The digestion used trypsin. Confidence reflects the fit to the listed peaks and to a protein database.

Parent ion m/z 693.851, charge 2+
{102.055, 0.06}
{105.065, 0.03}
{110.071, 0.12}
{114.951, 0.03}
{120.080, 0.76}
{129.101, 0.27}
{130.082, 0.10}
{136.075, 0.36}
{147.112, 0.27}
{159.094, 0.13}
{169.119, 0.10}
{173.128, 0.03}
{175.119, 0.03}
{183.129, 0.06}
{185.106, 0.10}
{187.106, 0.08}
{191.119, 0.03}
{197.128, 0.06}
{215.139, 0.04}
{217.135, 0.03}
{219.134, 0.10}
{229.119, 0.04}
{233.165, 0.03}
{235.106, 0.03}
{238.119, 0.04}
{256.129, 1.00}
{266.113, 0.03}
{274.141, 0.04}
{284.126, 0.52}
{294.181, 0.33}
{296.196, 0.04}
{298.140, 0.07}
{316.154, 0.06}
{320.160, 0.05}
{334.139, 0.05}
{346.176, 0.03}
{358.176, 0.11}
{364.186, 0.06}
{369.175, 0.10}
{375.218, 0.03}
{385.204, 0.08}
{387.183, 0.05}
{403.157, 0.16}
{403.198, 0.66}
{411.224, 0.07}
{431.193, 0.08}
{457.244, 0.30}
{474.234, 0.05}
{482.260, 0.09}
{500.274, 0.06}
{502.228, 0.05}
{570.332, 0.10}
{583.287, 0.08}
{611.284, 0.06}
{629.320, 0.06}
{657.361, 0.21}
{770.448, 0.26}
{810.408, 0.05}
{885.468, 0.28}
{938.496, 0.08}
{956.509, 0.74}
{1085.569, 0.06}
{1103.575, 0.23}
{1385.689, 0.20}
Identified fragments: 147.112 is y1, 294.181 is y2, 457.244 is y3, 570.332 is y4, 657.361 is y5, 770.448 is y6, 885.468 is y7, 956.509 is y8, 1103.575 is y9, 284.126 is b3, 431.193 is b4, 502.228 is b5, 129.101 is y1-H2O, 938.496 is y8-H2O, 1085.569 is y9-H2O, 266.113 is b3-H2O, 256.129 is a3, 403.198 is a4, 474.234 is a5, 229.119 is int. DL, 334.139 is int. FAD, 346.176 is int. SLY-H2O, 364.186 is int. SLY, 120.080 is Imm-F, 136.075 is Imm-Y
Top candidate: SN[-17.0265]VFADLSLYFK (70%); alternatively anything else (30%)